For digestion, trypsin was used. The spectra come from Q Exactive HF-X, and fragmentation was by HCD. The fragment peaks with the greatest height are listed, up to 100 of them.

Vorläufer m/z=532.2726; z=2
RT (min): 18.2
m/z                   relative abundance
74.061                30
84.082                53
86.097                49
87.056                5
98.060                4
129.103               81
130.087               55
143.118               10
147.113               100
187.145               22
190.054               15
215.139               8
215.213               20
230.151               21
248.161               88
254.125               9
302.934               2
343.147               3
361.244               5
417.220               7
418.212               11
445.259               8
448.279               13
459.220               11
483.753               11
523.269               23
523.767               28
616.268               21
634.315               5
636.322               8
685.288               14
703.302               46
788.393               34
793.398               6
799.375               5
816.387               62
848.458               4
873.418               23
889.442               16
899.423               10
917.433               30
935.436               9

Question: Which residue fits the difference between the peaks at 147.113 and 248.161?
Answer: A residue mass of 101.048, that of threonine (T), matches the observed gap of 101.048.

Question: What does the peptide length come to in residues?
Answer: The peptide is 9 residues long.

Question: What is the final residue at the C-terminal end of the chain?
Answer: Lysine, written K.

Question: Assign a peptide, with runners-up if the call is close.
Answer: NRSEESLTK (prob. 0.99)

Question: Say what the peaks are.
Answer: 74.061: imm(T), 84.082: imm(K-NH3), 86.097: imm(L/I), 87.056: a1, 129.103: y1-H2O, 130.087: y1-NH3, 147.113: y1, 187.145: internal LT-CO, 215.139: internal LT, 230.151: y2-H2O, 248.161: y2, 254.125: b2-NH3, 343.147: b6-H2O(2+), 361.244: y3, 448.279: y4, 459.220: b8(2+), 523.269: precursor-H2O(2+), 523.767: precursor-H2O(2+) isotope, 616.268: b5, 685.288: b6-H2O, 703.302: b6, 788.393: a7, 793.398: y7, 816.387: b7, 889.442: a8, 899.423: b8-H2O, 917.433: b8

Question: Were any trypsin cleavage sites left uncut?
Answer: 1, C-terminal to R2.

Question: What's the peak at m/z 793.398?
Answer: m/z: 793.398 | Ion: y7 | Description: the last 7 residues (SEESLTK), charge 1+

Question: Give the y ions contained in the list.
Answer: y1, y2, y3, y4 and y7.

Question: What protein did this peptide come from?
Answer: 60S ribosomal protein L13 (PF3D7_0814000, Q8IAX6), residues 102 to 110.